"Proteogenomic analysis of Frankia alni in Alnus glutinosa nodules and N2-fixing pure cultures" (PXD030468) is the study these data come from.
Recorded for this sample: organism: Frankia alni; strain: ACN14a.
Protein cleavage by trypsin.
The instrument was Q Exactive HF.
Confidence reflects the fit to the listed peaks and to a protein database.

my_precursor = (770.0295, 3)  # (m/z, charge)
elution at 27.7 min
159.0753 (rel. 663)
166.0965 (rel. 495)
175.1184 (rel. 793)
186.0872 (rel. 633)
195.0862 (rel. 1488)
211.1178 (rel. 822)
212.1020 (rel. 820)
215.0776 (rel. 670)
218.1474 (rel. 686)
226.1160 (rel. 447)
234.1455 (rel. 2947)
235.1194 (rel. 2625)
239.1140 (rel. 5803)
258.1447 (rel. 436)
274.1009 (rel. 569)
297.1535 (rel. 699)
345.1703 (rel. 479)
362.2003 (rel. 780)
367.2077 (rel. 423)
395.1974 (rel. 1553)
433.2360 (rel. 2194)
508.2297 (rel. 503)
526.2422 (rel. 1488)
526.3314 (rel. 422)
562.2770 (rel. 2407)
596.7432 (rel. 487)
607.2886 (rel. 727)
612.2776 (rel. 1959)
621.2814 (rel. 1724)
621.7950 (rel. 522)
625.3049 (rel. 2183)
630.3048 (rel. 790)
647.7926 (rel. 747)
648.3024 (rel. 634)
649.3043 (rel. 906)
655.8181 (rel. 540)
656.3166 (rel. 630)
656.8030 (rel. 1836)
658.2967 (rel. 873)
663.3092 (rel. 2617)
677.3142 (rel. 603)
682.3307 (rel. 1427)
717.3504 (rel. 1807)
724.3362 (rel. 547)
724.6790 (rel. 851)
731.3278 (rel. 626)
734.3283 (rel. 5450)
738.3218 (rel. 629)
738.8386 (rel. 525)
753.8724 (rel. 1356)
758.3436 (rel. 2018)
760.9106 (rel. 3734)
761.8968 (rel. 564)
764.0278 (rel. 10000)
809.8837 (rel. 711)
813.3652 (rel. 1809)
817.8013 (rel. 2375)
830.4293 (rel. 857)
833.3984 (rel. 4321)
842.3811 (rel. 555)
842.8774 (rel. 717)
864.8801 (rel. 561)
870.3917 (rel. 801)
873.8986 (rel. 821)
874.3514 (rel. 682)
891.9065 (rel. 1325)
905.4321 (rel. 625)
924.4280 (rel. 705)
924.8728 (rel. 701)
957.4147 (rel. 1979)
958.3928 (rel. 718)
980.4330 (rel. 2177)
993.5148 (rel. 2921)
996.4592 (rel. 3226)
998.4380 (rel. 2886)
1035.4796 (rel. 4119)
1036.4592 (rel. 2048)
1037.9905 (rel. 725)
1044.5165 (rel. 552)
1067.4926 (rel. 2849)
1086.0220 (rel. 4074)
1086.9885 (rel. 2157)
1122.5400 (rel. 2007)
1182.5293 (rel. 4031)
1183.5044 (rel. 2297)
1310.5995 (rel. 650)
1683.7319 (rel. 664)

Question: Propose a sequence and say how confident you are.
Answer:
- HTGVMVGMGQKDAYVGDEAQSK (99%)

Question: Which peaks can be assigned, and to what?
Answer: 234.1455 [y2+], 362.2003 [y3+], 433.2360 [y4+], 562.2770 [y5+], 677.3142 [y6+], 734.3283 [y7+], 833.3984 [y8+], 996.4592 [y9+], 1067.4926 [y10+], 1182.5293 [y11+], 1310.5995 [y12+], 655.8181 [y12++], 1683.7319 [y16+], 842.3811 [y16++], 891.9065 [y17++], 1035.4796 [y20++], 1086.0220 [y21++], 724.3362 [y21+++], 239.1140 [b2+], 395.1974 [b4+], 526.2422 [b5+], 625.3049 [b6+], 682.3307 [b7+], 813.3652 [b8+], 870.3917 [b9+], 998.4380 [b10+], 621.2814 [b12++], 656.8030 [b13++], 873.8986 [b17++], 345.1703 [y3-NH3+], 508.2297 [b5-H2O+], 607.2886 [b6-H2O+], 980.4330 [b10-H2O+], 612.2776 [b12-H2O++], 647.7926 [b13-H2O++], 648.3024 [b13-NH3++], 864.8801 [b17-H2O++], 211.1178 [a2+], 367.2077 [a4+], 764.0278 [precursor-H2O+++], 159.0753 [int TG], 186.0872 [int GQ], 258.1447 [int TGV], 656.3166 [y12++ M+1], 842.8774 [y16++ M+1]